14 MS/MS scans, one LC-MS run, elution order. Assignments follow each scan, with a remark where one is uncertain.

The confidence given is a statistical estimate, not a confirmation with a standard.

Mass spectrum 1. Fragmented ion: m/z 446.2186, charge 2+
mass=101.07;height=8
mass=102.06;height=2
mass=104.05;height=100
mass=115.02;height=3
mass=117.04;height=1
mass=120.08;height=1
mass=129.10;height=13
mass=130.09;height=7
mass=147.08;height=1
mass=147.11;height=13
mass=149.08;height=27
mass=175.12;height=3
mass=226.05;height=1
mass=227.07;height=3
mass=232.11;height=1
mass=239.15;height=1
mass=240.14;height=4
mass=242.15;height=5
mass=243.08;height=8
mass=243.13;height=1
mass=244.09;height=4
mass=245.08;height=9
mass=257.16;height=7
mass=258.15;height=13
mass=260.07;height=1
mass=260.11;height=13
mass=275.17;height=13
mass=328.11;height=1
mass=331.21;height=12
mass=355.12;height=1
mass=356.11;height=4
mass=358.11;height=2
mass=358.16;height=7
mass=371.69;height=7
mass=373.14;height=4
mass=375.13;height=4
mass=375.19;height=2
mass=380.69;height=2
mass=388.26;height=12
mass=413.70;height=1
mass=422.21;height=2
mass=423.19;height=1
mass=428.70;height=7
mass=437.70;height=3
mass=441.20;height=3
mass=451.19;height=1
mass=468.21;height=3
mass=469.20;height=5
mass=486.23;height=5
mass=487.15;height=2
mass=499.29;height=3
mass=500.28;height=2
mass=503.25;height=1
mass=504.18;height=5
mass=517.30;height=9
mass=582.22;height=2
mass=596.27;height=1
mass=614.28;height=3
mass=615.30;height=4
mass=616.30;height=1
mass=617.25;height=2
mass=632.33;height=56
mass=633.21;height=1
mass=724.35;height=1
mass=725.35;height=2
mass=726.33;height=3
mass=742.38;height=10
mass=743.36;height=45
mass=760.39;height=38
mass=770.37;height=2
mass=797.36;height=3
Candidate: MQDELQK [fairly high]
Cleavages seen: 6 of 6
Neutral mass: 890.423 Da
Stretches of unproven order: none
Fragment assignments: 101.07 = immonium Q, 102.06 = immonium E, 104.05 = immonium M, 129.10 = y1-H2O, 130.09 = y1-NH3, 147.11 = y1, 227.07 = internal DE-H2O, 232.11 = a2, 242.15 = internal LQ, 243.08 = b2-NH3, 243.13 = internal EL, 244.09 = internal QD, 245.08 = internal DE, 257.16 = y2-H2O, 258.15 = y2-NH3, 260.11 = b2, 275.17 = y2, 355.12 = internal QDE-H2O, 358.11 = b3-NH3, 358.16 = internal DEL, 371.69 = y6-H2O^2, 373.14 = internal QDE, 375.13 = b3, 380.69 = y6^2, 388.26 = y3, 437.70 = p-NH3^2, 487.15 = b4-NH3, 499.29 = y4-H2O, 500.28 = y4-NH3, 504.18 = b4, 517.30 = y4, 615.30 = y5-NH3, 617.25 = b5, 632.33 = y5, 742.38 = y6-H2O, 743.36 = y6-NH3, 760.39 = y6

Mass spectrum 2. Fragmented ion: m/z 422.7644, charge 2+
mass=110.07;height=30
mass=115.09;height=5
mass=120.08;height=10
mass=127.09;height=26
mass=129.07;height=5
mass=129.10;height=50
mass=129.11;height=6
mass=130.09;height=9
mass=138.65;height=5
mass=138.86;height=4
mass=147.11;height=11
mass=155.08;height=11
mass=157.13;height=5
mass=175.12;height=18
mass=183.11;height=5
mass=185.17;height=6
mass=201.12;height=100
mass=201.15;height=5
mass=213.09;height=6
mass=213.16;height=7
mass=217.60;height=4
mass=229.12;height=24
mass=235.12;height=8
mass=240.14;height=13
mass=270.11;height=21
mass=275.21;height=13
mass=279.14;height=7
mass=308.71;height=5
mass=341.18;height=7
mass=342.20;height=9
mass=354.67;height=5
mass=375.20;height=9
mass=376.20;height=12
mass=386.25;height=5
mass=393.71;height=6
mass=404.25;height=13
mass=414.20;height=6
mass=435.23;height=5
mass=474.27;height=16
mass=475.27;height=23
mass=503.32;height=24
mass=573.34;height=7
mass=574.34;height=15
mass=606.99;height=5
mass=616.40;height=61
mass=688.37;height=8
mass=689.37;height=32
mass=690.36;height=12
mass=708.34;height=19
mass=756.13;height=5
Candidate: DILVEKK [fairly high]
Cleavages seen: 5 of 6
Neutral mass: 843.514 Da
Stretches of unproven order: D1-I2
Fragment assignments: 129.10 = y1-H2O, 130.09 = y1-NH3, 147.11 = y1, 201.12 = a2, 229.12 = b2, 275.21 = y2, 308.71 = y5^2, 342.20 = b3, 386.25 = y3-H2O, 404.25 = y3, 503.32 = y4, 616.40 = y5
Likely interfering peptide: GPDVVAER [z=2] - 155.08 = b2, 175.12 = y1, 270.11 = b3, 375.20 = y3, 474.27 = y4, 573.34 = y5, 688.37 = y6

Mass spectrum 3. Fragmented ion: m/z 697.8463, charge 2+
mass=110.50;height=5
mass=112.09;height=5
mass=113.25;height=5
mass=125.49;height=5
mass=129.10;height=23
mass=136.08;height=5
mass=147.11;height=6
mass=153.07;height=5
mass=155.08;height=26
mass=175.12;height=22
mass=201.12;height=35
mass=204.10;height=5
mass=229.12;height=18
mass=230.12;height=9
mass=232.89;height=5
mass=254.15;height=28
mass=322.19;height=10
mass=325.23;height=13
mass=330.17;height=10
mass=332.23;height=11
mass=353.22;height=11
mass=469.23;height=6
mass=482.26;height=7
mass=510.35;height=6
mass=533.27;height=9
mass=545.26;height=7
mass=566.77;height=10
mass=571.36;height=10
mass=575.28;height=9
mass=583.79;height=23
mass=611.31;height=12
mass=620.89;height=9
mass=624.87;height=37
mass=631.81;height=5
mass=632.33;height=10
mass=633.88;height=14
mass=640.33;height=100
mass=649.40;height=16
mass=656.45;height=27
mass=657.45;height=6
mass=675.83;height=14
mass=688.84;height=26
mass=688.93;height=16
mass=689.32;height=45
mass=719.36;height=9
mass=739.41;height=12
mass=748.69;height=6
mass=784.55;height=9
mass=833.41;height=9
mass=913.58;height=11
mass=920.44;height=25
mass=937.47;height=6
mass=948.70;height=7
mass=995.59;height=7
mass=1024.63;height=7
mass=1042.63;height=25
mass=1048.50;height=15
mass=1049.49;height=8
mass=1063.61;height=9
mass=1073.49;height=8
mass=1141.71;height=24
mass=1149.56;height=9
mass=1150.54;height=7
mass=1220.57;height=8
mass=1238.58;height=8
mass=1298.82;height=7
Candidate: DITQSNSGNRFR [fairly high]
Cleavages seen: 7 of 11
Neutral mass: 1393.678 Da
Stretches of unproven order: N6-R10
Fragment assignments: 112.09 = immonium R-NH3, 175.12 = y1, 201.12 = a2, 229.12 = b2, 230.12 = internal TQ, 322.19 = y2, 330.17 = b3, 469.23 = y8^2, 533.27 = y9^2, 545.26 = b5, 575.28 = y10-NH3^2, 583.79 = y10^2, 631.81 = y11-NH3^2, 632.33 = y5-NH3, 640.33 = y11^2, 688.84 = p-H2O^2, 719.36 = y6-NH3, 833.41 = y7-NH3, 920.44 = y8-NH3, 937.47 = y8, 1048.50 = y9-NH3, 1073.49 = b10, 1149.56 = y10-NH3, 1220.57 = b11

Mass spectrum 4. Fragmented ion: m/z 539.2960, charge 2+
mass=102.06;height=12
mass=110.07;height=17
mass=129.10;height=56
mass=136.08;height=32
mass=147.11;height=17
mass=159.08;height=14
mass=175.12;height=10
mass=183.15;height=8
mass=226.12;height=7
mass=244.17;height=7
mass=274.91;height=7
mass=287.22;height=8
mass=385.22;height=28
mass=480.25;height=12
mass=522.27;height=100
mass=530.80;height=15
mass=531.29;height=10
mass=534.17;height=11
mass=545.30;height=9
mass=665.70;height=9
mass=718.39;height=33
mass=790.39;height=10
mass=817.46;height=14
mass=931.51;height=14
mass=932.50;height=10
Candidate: no reliable match
Neutral mass: 1076.577 Da

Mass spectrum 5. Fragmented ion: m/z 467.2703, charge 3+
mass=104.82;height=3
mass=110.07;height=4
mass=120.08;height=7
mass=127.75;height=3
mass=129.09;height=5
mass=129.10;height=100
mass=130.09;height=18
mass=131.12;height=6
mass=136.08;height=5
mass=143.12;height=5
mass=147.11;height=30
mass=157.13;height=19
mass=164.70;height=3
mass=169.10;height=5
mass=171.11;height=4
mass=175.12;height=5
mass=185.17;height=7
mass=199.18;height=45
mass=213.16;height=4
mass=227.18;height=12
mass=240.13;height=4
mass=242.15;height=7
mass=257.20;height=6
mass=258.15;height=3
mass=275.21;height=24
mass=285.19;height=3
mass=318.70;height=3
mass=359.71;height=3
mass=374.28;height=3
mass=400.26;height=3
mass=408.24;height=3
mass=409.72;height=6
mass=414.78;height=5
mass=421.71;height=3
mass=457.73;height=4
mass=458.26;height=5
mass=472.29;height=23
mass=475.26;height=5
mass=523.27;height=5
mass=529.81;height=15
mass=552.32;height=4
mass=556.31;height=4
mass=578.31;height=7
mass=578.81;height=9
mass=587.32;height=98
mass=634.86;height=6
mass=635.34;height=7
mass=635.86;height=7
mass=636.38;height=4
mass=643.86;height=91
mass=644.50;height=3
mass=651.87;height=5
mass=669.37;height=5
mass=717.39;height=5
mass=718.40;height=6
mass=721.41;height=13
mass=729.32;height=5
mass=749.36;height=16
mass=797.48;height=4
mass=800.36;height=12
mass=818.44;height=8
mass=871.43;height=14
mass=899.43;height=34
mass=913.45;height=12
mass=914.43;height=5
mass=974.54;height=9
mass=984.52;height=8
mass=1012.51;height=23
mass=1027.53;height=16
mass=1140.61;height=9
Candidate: IQAIGVTGNGDVKK [fairly high]
Cleavages seen: 8 of 13
Neutral mass: 1398.789 Da
Stretches of unproven order: A3-I4, G5-V6, G8-D11
Fragment assignments: 129.10 = y1-H2O, 130.09 = y1-NH3, 147.11 = y1, 240.13 = internal GVT-H2O, 242.15 = b2, 257.20 = y2-H2O, 258.15 = internal GVT, 275.21 = y2, 285.19 = a3, 374.28 = y3, 409.72 = y8^2, 634.86 = y13-H2O^2, 635.34 = y13-NH3^2, 643.86 = y13^2, 717.39 = y7, 818.44 = y8, 974.54 = y10

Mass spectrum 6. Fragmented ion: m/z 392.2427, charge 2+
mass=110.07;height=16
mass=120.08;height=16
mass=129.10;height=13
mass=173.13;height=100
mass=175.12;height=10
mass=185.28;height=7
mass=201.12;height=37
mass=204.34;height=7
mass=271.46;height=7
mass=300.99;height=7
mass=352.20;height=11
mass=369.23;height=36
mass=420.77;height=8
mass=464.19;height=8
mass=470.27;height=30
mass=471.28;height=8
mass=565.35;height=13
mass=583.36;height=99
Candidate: TVLTPPR [medium]
Neutral mass: 782.471 Da
Fragment assignments: 173.13 = a2, 175.12 = y1, 201.12 = b2, 352.20 = y3-NH3, 369.23 = y3, 470.27 = y4, 565.35 = y5-H2O, 583.36 = y5

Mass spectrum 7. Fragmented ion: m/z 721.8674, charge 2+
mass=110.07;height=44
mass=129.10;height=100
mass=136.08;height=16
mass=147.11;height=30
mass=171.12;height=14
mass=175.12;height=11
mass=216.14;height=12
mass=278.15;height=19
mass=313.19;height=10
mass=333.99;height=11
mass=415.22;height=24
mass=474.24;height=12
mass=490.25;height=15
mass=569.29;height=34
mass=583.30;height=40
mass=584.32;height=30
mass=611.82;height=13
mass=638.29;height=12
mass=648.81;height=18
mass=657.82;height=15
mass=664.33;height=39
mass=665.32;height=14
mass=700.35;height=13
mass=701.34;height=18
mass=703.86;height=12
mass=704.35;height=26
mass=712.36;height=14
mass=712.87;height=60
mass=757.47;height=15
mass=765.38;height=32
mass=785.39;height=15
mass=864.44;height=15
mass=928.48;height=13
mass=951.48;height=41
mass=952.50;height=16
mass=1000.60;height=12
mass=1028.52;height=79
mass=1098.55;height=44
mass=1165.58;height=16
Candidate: ESKFSVTPEQYK [high]
Cleavages seen: 6 of 11
Neutral mass: 1441.720 Da
Stretches of unproven order: E1-K3, P8-Y11
Fragment assignments: 129.10 = y1-H2O, 136.08 = immonium Y, 147.11 = y1, 474.24 = b4-H2O, 648.81 = b11^2, 664.33 = y5, 712.87 = p-H2O^2, 765.38 = y6, 864.44 = y7, 951.48 = y8, 1098.55 = y9

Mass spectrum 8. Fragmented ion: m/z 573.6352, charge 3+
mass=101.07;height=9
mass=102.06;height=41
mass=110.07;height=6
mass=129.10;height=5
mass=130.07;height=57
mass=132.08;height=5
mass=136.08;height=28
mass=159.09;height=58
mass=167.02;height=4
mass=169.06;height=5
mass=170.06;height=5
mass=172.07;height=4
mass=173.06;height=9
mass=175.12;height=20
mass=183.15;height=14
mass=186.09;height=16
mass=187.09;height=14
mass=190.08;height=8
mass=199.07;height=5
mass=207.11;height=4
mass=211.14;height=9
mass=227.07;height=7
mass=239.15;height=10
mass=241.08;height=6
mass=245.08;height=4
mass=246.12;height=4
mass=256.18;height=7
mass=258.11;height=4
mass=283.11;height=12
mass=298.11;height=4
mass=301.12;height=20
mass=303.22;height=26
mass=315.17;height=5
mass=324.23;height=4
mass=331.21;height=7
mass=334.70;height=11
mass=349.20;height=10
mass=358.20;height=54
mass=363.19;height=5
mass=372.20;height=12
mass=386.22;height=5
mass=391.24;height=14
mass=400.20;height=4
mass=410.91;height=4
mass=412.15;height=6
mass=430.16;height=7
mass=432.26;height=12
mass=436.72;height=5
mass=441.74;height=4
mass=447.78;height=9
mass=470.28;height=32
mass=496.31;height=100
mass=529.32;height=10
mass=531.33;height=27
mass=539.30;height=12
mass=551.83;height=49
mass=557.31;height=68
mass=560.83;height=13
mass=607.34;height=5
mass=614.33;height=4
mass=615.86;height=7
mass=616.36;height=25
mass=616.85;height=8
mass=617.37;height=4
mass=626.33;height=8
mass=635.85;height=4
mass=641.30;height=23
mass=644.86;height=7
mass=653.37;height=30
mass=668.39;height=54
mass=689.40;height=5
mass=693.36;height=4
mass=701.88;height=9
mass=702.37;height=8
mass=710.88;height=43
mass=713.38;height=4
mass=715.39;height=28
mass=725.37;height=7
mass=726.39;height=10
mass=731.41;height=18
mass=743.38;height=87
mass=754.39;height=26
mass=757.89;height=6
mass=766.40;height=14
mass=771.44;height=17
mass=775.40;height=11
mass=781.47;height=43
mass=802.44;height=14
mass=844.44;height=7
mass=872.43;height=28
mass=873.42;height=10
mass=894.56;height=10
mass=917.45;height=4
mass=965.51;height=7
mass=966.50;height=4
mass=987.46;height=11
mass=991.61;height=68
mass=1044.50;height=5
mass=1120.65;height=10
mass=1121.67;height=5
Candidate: RAGDSPGLYADSGAIIR [medium]
Neutral mass: 1717.884 Da
Fragment assignments: 136.08 = immonium Y, 175.12 = y1, 400.20 = b4, 641.30 = b7, 731.41 = y7, 754.39 = b8, 802.44 = y8, 917.45 = b9, 965.51 = y9
Likely interfering peptide: VRVDSWEDGQEPILHVEKR [z=4] - 256.18 = b2, 303.22 = y2, 432.26 = y3, 470.28 = b4, 531.33 = y4, 557.31 = b5, 668.39 = y5, 743.38 = b6, 781.47 = y6, 872.43 = b7, 894.56 = y7, 987.46 = b8, 991.61 = y8, 1120.65 = y9

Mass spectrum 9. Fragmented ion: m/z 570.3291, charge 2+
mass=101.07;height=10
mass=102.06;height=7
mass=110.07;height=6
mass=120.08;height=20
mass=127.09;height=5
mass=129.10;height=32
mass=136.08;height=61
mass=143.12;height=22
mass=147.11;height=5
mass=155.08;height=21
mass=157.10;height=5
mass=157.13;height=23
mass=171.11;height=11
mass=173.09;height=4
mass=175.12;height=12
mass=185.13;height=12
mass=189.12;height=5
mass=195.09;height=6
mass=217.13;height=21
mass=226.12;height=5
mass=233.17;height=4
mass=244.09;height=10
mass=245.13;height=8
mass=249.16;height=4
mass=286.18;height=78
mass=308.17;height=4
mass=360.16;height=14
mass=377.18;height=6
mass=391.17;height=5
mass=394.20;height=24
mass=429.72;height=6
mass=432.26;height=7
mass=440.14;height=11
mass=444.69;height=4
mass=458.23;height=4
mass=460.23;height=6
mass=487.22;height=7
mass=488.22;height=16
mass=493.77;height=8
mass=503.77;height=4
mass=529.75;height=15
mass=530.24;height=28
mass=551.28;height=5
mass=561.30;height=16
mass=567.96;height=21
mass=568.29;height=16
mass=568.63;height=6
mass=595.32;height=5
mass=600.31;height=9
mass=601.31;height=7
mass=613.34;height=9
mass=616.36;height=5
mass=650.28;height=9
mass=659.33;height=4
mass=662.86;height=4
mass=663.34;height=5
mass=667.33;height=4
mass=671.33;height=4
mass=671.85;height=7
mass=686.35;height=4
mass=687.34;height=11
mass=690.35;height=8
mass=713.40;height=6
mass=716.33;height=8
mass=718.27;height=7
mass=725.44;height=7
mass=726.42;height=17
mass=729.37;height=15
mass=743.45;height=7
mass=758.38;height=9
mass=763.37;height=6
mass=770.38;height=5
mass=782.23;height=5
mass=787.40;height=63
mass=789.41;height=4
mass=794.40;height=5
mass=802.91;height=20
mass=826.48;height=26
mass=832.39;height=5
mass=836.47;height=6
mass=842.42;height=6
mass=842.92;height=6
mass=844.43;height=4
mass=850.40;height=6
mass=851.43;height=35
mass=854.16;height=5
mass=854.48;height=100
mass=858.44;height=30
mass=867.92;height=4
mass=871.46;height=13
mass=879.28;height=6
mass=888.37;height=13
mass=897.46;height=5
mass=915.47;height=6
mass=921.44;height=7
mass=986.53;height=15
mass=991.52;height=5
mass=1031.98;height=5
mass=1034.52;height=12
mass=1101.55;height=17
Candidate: unidentified
Neutral mass: 1138.644 Da

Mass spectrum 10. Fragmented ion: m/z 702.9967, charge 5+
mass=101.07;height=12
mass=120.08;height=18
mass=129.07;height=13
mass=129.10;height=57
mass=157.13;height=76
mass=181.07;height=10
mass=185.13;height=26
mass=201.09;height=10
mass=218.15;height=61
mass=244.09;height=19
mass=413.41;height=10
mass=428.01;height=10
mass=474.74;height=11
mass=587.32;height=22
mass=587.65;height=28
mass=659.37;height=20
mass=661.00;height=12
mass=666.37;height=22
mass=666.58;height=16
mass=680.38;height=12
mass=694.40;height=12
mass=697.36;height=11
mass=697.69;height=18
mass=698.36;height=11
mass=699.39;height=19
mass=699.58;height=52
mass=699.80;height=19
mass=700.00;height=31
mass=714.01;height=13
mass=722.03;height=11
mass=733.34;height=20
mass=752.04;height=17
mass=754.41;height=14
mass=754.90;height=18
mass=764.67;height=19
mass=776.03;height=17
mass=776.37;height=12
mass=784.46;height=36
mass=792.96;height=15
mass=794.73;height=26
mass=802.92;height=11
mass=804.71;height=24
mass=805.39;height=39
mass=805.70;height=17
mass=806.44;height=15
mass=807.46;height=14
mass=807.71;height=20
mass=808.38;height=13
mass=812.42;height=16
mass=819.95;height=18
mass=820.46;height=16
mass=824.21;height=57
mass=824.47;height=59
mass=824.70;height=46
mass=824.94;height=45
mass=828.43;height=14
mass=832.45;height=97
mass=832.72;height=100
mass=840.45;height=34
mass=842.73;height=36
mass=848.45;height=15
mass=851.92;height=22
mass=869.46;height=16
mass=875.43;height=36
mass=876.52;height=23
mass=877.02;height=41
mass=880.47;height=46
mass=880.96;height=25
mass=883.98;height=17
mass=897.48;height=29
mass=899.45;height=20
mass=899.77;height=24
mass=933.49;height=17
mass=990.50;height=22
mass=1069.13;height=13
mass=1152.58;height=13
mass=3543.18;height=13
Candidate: none found
Neutral mass: 3509.947 Da

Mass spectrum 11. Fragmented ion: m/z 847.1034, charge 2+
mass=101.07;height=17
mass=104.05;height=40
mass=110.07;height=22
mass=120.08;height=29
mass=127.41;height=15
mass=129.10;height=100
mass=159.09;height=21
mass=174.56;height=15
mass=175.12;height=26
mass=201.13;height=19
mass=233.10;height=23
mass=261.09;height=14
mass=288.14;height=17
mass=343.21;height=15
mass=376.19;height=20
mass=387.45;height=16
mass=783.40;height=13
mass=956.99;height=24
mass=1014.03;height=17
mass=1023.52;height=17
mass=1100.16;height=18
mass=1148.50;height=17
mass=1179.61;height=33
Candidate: none found
Neutral mass: 1692.192 Da

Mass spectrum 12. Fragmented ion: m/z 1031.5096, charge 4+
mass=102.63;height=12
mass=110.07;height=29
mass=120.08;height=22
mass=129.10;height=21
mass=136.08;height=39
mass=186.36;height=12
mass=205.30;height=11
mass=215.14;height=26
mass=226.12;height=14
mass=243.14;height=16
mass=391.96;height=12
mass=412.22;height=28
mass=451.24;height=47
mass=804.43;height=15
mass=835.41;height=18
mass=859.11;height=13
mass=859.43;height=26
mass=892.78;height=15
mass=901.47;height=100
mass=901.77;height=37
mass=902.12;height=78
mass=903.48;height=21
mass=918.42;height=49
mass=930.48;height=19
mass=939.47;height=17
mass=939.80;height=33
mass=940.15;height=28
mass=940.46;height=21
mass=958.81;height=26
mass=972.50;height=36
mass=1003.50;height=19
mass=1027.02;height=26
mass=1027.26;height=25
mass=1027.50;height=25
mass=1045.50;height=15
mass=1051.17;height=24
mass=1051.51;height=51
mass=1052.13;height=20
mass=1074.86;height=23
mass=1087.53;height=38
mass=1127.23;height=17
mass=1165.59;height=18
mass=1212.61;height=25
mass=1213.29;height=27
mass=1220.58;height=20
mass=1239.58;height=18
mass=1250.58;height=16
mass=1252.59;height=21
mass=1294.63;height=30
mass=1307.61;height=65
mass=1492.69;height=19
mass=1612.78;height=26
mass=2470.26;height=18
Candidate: ELGGMPLKNVTYSFFKDQFYHAEIGYDAPGASEALEK [low]
Neutral mass: 4122.009 Da
Fragment assignments: 110.07 = immonium H, 120.08 = immonium F, 129.10 = y1-H2O, 136.08 = immonium Y, 215.14 = a2, 243.14 = b2, 451.24 = y9^2, 804.43 = y8, 901.47 = y9, 901.77 = b23^3, 939.47 = b24^3, 939.80 = b24^3 M+1, 972.50 = y10, 1027.02 = p-H2O^4, 1027.26 = p-NH3^4, 1027.50 = p-NH3^4 M+1, 1051.17 = b27^3, 1051.51 = b27^3 M+1, 1074.86 = b28^3, 1087.53 = y11, 1212.61 = y32^3, 1250.58 = y12, 1307.61 = y13

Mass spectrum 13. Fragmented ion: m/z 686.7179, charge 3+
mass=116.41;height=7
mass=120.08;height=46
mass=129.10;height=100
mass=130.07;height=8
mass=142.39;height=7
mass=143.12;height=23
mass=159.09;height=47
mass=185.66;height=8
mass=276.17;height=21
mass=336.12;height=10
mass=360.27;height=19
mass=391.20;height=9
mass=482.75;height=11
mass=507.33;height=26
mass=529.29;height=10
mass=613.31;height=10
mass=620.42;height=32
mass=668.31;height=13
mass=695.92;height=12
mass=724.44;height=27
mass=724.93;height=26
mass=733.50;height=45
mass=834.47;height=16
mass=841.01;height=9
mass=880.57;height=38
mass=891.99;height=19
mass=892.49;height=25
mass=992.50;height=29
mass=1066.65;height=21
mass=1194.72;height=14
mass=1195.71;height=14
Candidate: no peptide assigned
Neutral mass: 2057.132 Da

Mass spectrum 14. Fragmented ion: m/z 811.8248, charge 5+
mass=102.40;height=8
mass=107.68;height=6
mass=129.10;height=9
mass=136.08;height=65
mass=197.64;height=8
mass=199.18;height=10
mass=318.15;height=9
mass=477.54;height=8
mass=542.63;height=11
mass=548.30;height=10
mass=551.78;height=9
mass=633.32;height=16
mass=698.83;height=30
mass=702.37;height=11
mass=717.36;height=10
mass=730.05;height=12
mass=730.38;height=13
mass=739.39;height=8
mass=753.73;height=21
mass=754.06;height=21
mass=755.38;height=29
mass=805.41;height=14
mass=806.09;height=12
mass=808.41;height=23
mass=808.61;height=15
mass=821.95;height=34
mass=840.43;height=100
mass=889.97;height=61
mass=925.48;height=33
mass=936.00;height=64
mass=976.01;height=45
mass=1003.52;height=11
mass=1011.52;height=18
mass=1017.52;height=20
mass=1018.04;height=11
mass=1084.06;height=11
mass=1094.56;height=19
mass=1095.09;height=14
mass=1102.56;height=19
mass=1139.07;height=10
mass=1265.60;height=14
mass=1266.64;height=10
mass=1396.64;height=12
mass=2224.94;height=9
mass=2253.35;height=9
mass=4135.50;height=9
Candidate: no reliable match
Neutral mass: 4054.088 Da

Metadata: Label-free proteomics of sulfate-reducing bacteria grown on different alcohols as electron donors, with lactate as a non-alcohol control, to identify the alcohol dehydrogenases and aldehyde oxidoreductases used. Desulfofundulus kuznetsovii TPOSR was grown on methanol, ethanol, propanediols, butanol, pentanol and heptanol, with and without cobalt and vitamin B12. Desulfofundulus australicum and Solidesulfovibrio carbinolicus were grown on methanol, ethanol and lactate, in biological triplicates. Recorded for this sample: material: cells; genotype: wild type; treatment: electron donor: ethanol; dose: 20 mM; medium: sulfate basal medium with cobalt and vitamin B12; time: mid-exponential phase. The protein sample was treated with trypsin for digestion. MS instrument: Orbitrap Exploris 480 | fragmentation: HCD.